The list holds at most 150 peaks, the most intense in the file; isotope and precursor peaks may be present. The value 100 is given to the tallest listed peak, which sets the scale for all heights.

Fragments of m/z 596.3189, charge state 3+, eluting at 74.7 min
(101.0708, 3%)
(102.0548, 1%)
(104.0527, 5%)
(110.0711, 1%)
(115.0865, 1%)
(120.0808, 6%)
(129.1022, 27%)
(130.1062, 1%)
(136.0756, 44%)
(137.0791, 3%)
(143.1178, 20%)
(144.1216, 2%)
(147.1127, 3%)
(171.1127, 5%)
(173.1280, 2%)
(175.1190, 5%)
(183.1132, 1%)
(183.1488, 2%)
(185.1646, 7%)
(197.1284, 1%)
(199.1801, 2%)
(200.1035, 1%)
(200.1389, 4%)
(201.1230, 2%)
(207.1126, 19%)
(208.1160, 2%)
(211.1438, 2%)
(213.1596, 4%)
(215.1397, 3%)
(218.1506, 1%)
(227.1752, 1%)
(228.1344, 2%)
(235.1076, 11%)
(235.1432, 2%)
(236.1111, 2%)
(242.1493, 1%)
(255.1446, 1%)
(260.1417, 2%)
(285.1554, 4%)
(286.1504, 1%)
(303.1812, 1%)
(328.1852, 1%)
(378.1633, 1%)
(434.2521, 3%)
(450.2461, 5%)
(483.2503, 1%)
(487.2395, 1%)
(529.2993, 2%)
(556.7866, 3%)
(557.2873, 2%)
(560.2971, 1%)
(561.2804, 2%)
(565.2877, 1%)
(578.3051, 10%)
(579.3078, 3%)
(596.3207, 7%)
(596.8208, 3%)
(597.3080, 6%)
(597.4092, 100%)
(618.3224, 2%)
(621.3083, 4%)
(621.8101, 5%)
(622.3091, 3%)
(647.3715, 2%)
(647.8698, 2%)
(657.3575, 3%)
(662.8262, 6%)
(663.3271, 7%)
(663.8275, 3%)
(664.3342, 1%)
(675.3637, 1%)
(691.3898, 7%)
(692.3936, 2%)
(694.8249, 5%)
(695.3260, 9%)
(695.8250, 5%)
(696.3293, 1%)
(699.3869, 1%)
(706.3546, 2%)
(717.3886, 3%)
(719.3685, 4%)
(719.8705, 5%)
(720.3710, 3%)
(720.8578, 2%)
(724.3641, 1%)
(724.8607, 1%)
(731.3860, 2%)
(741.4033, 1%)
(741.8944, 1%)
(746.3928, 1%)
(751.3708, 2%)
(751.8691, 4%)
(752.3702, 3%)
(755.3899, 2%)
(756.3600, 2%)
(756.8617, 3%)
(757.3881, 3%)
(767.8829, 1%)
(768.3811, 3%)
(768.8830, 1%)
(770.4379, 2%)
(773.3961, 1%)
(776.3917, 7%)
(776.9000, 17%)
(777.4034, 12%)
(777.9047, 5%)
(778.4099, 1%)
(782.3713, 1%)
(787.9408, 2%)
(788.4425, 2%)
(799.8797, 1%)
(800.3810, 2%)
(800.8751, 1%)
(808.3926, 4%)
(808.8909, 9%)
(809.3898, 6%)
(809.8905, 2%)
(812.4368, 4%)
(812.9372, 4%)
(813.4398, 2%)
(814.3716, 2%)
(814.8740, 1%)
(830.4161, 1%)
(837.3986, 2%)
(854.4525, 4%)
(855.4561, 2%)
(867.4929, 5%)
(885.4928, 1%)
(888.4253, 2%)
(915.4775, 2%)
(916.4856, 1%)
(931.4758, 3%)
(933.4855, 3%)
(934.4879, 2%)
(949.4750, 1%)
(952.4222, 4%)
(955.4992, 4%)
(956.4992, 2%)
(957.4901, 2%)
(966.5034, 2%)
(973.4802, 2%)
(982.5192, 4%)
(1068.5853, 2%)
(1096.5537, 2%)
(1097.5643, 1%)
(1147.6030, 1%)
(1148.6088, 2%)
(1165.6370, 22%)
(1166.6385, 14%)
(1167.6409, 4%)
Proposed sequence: YAAGMKPLTYLQFQR
Confidence in the match: good
Intensity explained: 32% | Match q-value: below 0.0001 | Precursor neutral mass: 1785.935 Da | Order taken from the database: G4-M5
Assignments: 101.0708 immonium Q, 104.0527 immonium M, 120.0808 immonium F, 136.0756 immonium Y, 137.0791 immonium Y isotope, 175.1190 y1, 200.1035 AAG internal, 207.1126 a2, 208.1160 a2 isotope, 235.1076 b2, 236.1111 b2 isotope, 286.1504 y2-NH3, 303.1812 y2, 450.2461 y3, 560.2971 y4-H2O, 561.2804 y4-NH3, 578.3051 y4, 579.3078 y4 isotope, 647.3715 y10^2+, 647.8698 y10^2+ isotope, 691.3898 y5, 692.3936 y5 isotope, 741.4033 y12^2+, 812.4368 y14^2+, 812.9372 y14^2+ isotope, 813.4398 y14^2+ 2nd isotope, 854.4525 y6, 855.4561 y6 isotope, 915.4775 b9-H2O, 916.4856 b9-H2O isotope, 933.4855 b9, 934.4879 b9 isotope, 955.4992 y7, 956.4992 y7 isotope, 1068.5853 y8, 1096.5537 b10, 1097.5643 b10 isotope, 1148.6088 y9-NH3, 1165.6370 y9, 1166.6385 y9 isotope, 1167.6409 y9 2nd isotope

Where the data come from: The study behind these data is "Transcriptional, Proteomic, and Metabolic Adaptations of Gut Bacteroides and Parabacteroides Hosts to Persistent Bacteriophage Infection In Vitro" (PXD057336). enzyme=trypsin. The spectra come from Orbitrap Exploris 480, and fragmentation was by HCD.